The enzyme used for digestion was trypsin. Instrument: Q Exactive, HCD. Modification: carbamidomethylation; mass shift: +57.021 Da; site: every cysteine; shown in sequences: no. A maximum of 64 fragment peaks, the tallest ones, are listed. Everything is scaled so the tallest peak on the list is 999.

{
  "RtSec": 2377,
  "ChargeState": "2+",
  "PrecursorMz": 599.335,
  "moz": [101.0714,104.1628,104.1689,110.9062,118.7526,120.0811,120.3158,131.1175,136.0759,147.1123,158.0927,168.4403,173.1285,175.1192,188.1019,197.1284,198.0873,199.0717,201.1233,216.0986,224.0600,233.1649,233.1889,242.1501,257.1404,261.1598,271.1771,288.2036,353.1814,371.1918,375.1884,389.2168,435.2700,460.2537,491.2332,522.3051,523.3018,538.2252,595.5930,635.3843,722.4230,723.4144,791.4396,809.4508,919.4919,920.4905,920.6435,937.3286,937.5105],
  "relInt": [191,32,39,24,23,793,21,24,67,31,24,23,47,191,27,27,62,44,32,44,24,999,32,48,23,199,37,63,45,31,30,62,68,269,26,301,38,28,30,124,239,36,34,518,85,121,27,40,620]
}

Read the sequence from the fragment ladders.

The neutral mass of the precursor (m/z 599.335, 2+) is 1196.655 Da.

y ions in order from the C-terminus, measured from water plus a proton (19.018):
y1 175.1192: +156.1014 = R
y2 288.2036: +113.0844 = L/I
y3 435.2700: +147.0664 = F
y4 522.3051: +87.0351 = S
y5 635.3843: +113.0792 = L/I
y6 722.4230: +87.0387 = S
y7 809.4508: +87.0278 = S
y8 937.5105: +128.0597 = Q
From the end of the y ladder to the whole peptide (MH+): 260.15 = possibly F + L/I (order not shown)

b-ion ladder, read starting at the N-terminus, from a single proton (1.007):
b2 261.1598: +260.1525 = possibly F + L/I (order not shown)
b3 389.2168: +128.0570 = Q

So far the sequence reads [260.1525 Da]QSSLSFLR, with masses in place of the unread parts. Mass does not tell L from I, so L stands for either.

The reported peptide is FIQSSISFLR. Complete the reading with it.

260.1525 Da is FI, whose residues add up to 260.152.
The peptide's calculated mass is 1196.655 Da.

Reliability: 99%
Ions assigned: 101.0714 (imm(Q)); 120.0811 (imm(F)); 158.0927 (y1-17); 173.1285 (internal SI-28); 175.1192 (y1); 188.1019 (internal QS-28); 198.0873 (internal QS-18); 201.1233 (internal SI); 216.0986 (internal QS); 233.1649 (a2); 242.1501 (internal IQ); 261.1598 (b2); 271.1771 (y2-17); 288.2036 (y2); 375.1884 (internal SSIS); 389.2168 (b3); 435.2700 (y3); 460.2537 (y8-18^2); 522.3051 (y4); 635.3843 (y5); 722.4230 (y6); 791.4396 (y7-18); 809.4508 (y7); 919.4919 (y8-18); 920.4905 (y8-17); 937.5105 (y8)